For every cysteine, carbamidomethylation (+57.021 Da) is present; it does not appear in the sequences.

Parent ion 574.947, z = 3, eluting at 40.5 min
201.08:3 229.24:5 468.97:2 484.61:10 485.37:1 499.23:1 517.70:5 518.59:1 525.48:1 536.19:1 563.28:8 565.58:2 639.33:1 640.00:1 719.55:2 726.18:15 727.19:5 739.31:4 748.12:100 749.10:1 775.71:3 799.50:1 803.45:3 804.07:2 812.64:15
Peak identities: {"565.58": "y5", "799.50": "y7", "719.55": "y12 2+", "748.12": "y13 2+", "812.64": "y14 2+", "229.24": "b2", "803.45": "y14-H2O 2+", "201.08": "a2"}
Assignment: VEGCNNIHFSGFTLK
Confidence: 99%
Formula: C76H115N21O23S
Cleavages seen: 5 of 14
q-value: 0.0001
Protein match: Endo-xylogalacturonan hydrolase A like protein (BN1708_016733, A0A0G4MZM0)
Protein positions: 155-169
Protein's organism: Verticillium longisporum
Residues the ladder does not order: C4-H8, F9-S10, G11-K15

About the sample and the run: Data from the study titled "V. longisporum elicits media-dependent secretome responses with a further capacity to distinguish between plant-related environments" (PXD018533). The sample was taken from Verticillium longisporum. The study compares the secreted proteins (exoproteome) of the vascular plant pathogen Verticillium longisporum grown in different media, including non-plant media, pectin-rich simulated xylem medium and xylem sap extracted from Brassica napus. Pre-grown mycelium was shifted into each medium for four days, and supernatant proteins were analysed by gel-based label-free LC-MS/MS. Recorded for this sample: strain: Vl43; material: culture supernatant (exoproteome); medium: simulated xylem medium; time: 4 days in test medium after 4 days pre-culture. Peptides were generated by digestion with trypsin. Spectra were recorded on LTQ Orbitrap Velos using CID fragmentation. Fragment masses are of low resolution, good to about 0.5 m/z.